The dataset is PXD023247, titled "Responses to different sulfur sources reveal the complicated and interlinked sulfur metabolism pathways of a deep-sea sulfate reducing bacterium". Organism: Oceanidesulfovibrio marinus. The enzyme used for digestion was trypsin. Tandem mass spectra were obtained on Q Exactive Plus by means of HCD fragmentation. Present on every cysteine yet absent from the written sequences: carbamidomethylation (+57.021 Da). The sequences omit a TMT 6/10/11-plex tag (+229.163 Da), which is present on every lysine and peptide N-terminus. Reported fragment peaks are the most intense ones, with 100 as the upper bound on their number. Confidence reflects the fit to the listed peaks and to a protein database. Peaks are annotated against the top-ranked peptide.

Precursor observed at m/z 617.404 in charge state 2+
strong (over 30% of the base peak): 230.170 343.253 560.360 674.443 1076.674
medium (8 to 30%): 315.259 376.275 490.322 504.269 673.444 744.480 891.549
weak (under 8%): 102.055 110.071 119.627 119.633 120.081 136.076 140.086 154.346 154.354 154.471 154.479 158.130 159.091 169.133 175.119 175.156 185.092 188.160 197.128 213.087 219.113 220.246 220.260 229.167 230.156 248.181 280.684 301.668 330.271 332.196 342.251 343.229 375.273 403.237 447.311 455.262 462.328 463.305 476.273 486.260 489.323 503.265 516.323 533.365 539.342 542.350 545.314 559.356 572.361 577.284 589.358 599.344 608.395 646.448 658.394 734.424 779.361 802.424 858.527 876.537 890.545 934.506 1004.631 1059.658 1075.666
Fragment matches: y1 +K 376.275, y2 +S 463.305, y3 +P 560.360, y4 +L 673.444, y5 +A 744.480, y6 +F 891.549, b1 +L 343.253, b2 +F 490.322, b4 +AL 674.443, b6 +PS 858.527, y3-H2O 542.350, a1 315.259, a2 462.328, a3 533.365, a4 646.448, precursor-H2O++ 608.395, int. PS 185.092, int. FA 219.113, int. FAL 332.196, imm F 120.081, cleaved tag 230.170
Ranking: {"LFALPSK": "99%"}
PTMs: only the fixed ones
Chemical formula: C54[13C]8H102N10[15N]2O13
Theoretical neutral mass: 1232.7898 Da
Cleavages seen: 6 of 6
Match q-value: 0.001
From protein: Probable membrane transporter protein (DQK91_19330, A0A6P1ZB08)
Protein's organism: Oceanidesulfovibrio marinus
Measured neutral mass: 1232.793 Da